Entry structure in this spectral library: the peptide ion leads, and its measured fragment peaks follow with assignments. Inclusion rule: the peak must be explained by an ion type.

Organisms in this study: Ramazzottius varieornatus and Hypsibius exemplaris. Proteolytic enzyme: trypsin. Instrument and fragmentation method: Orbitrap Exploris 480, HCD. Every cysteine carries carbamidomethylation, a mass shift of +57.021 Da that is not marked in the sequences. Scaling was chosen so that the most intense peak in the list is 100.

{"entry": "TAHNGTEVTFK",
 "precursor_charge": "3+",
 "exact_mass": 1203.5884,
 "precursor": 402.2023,
 "data": [[129.1024, 39, "y1-H2O"], [130.0861, 56, "y1-NH3"], [145.0978, 20, "a2"], [147.1128, 93, "y1"], [209.1027, 32, "int AH"], [247.6518, 19, "y4++"], [252.1090, 27, "int HN"], [294.1802, 100, "y2"], [310.1502, 24, "b3"], [395.2307, 89, "y3"], [481.2176, 19, "b5"], [494.2976, 48, "y4"], [582.2689, 24, "b6"], [623.3383, 38, "y5"]]}
Probability correct: 99%

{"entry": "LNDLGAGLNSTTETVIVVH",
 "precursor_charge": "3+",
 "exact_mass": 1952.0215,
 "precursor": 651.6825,
 "data": [[156.0767, 100, "y1"], [183.1134, 17, "int TV-H2O"], [185.0929, 9, "int TT-H2O"], [201.1236, 19, "int TV"], [203.1022, 12, "int TT"], [211.1078, 11, "b2-NH3"], [213.1581, 12, "int VI"], [228.1341, 31, "b2"], [230.0791, 12, "int ND"], [255.1448, 62, "y2"], [285.1579, 10, "int GLN"], [314.2071, 17, "int TVI"], [326.1333, 8, "b3-NH3"], [343.1610, 96, "b3"], [354.2161, 47, "y3"], [413.2748, 17, "int TVIV"], [428.2515, 14, "a4"], [456.2427, 9, "b4"], [467.2977, 43, "y4"], [566.3672, 19, "y5"], [584.2999, 10, "b6"], [624.2976, 12, "b7-NH3"], [641.3283, 21, "b7"], [667.4148, 34, "y6"], [796.4539, 32, "y7"], [897.5028, 35, "y8"], [937.4727, 12, "b10-H2O"], [998.5567, 15, "y9"]]}
Probability correct: 99%

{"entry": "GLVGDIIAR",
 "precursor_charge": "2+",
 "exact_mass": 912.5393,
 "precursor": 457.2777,
 "data": [[143.1179, 68, "a2"], [157.0978, 5, "int VG"], [171.1126, 32, "b2"], [175.1195, 11, "y1"], [270.1835, 4, "b3"], [272.1248, 5, "int VGD"], [359.2406, 12, "y3"], [399.2265, 4, "int GDII"], [472.3251, 30, "y4"], [587.3536, 15, "y5"], [644.3728, 100, "y6"], [743.4428, 57, "y7"]]}
Probability correct: 99%